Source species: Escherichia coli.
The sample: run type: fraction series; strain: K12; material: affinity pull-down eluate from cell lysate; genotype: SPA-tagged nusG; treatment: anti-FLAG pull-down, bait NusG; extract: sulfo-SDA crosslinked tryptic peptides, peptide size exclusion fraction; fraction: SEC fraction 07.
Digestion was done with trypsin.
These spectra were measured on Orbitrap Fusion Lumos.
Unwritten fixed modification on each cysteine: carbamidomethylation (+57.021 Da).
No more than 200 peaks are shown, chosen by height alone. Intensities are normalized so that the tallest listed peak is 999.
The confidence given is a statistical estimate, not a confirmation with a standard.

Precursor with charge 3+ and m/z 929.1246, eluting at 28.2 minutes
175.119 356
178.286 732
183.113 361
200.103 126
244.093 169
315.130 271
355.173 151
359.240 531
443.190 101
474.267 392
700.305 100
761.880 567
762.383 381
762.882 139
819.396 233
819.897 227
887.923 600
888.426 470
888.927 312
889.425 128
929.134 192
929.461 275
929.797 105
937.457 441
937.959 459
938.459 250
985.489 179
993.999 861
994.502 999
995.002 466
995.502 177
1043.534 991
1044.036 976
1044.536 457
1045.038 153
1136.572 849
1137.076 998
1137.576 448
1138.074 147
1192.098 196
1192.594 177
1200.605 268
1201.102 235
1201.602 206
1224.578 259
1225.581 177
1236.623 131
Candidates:
* AAGDAQWVLVHDAARPCLHQDDLAR, 99%
Mods: only the fixed ones | Chemical formula: C119H185N39O37S | Error: +0.2 ppm | Matched intensity: 88% | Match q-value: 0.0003 | Source protein: 2-C-methyl-D-erythritol 4-phosphate cytidylyltransferase (ispD, Q8X7Y4) | Residues: 95-119 | Observed mass: 2784.352 Da
Peak labels:
- y1, 175.119
- y3, 359.240
- y4, 474.267
- y10, 1224.578
- y13²⁺, 761.880
- y14²⁺, 819.396
- y15²⁺, 887.923
- y16²⁺, 937.457
- y17²⁺, 993.999
- y18²⁺, 1043.534
- y19²⁺, 1136.572
- y20²⁺, 1200.605
- b3, 200.103
- b4, 315.130
- b7, 700.305
- y17-NH3²⁺, 985.489
- y20-NH3²⁺, 1192.098
- QD internal, 244.093
- y13²⁺ iso1, 762.383
- y13²⁺ iso2, 762.882
- y14²⁺ iso1, 819.897
- y15²⁺ iso1, 888.426
- y15²⁺ iso2, 888.927
- y15²⁺ iso3, 889.425
- y16²⁺ iso1, 937.959
- y16²⁺ iso2, 938.459
- y17²⁺ iso1, 994.502
- y17²⁺ iso2, 995.002
- y17²⁺ iso3, 995.502
- y18²⁺ iso1, 1044.036
- y18²⁺ iso2, 1044.536
- y18²⁺ iso3, 1045.038
- y19²⁺ iso1, 1137.076
- y19²⁺ iso2, 1137.576
- y19²⁺ iso3, 1138.074
- y20-NH3²⁺ iso1, 1192.594
- y20²⁺ iso1, 1201.102
- y20²⁺ iso2, 1201.602
- y10 iso1, 1225.581